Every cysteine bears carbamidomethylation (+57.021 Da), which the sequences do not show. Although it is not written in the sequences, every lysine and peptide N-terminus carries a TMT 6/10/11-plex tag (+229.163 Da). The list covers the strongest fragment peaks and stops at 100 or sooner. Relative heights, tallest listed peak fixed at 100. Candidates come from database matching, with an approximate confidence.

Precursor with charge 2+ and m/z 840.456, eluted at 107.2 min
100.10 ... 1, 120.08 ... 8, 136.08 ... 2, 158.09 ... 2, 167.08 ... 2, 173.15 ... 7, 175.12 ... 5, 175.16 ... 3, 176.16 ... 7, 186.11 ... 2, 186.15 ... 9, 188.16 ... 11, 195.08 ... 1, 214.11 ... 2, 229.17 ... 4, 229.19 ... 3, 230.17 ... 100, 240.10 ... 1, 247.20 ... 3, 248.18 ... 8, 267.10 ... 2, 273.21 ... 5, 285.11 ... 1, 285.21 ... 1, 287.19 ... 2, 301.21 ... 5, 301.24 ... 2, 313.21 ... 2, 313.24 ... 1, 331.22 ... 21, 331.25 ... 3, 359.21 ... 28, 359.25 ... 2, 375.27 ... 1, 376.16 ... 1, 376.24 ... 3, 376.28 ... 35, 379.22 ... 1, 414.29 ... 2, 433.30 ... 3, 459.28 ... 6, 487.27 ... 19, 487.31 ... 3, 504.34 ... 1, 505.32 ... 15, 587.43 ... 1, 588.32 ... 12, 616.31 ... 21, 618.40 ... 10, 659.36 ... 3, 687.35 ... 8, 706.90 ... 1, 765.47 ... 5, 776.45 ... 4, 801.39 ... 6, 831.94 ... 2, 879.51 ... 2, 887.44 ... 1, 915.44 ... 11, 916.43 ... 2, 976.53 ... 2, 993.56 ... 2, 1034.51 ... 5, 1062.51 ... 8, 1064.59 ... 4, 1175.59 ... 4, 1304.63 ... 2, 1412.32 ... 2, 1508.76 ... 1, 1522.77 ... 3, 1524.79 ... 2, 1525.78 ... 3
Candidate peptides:
1. EQEANNFLEK (confidence 0.99)
Modifications: only the fixed ones
Calculated monoisotopic mass: 1678.8932 Da
Matched intensity: 73%
Identified fragments:
ion	m/z
F immonium	120.08
tag ion	230.17
a(1)	331.22
b(1)	359.21
y(1)-NH3	359.25
int NNF	376.16
y(1)	376.28
a(2)	459.28
b(2)	487.27
y(2)-H2O	487.31
y(2)	505.32
a(3)	588.32
b(3)	616.31
y(3)	618.40
a(4)	659.36
b(4)	687.35
y(4)	765.47
b(5)	801.39
prec-NH3^2	831.94
y(5)	879.51
a(6)	887.44
b(6)	915.44
y(6)-NH3	976.53
y(6)	993.56
a(7)	1034.51
b(7)	1062.51
y(7)	1064.59
b(8)	1175.59
b(9)	1304.63

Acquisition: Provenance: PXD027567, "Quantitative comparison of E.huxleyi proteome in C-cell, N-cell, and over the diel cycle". The sample analysed here came from Emiliania huxleyi. Digestion of the proteins employed trypsin. Acquired on Q Exactive HF with HCD.